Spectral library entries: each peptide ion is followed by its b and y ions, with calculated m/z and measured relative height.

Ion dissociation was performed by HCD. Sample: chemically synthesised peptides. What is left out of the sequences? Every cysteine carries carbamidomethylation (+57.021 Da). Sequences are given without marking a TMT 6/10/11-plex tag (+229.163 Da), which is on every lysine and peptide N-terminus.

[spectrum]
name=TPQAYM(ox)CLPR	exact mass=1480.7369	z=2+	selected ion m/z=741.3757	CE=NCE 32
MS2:
175.1190   13 (y1),
272.1717   16 (y2),
331.2179   100 (b1),
385.2558   5 (y3),
545.2864   6 (y4),
556.3292   10 (b3),
576.2704   7 (y9++),
627.3663   18 (b4),
790.4297   14 (b5),
855.3851   4 (y6),
926.4222   7 (y7),
1097.4957   5 (b7),
1151.5336   40 (y9),
1210.5798   4 (b8),
1307.6326   2 (b9)

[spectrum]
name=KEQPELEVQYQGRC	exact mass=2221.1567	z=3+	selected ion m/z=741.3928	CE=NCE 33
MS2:
179.0485   20 (y1),
294.2177   8 (b1++),
335.1496   3 (y2),
358.7390   66 (b2++),
392.1711   15 (y3),
422.7683   100 (b3++),
471.2946   10 (b4++),
520.2296   13 (y4),
535.8160   90 (b5++),
587.4281   5 (b1),
592.3580   39 (b6++),
656.8793   93 (b7++),
683.2930   25 (y5),
689.8246   4 (y11++),
706.4135   31 (b8++),
716.4707   8 (b2),
770.4427   26 (b9++),
811.3516   21 (y6),
844.5293   10 (b3),
851.9744   4 (b10++),
910.4200   19 (y7),
916.0037   2 (b11++),
944.5145   2 (b12++),
1039.4625   15 (y8),
1070.6246   3 (b5),
1152.5466   13 (y9),
1183.7087   1 (b6),
1281.5892   3 (y10),
1312.7513   2 (b7),
1378.6420   10 (y11)

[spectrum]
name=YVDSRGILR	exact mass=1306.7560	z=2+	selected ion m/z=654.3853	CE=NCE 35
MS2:
175.1190   83 (y1),
288.2030   8 (y2),
351.2245   31 (y6++),
393.2336   34 (b1),
425.7346   5 (b5++),
454.2454   5 (b6++),
458.3085   19 (y4),
492.3019   13 (b2),
510.7874   8 (b7++),
567.3295   23 (b8++),
607.3289   100 (b3),
614.4097   5 (y5),
701.4417   42 (y6),
816.4686   3 (y7),
915.5370   3 (y8),
1133.6516   15 (b8)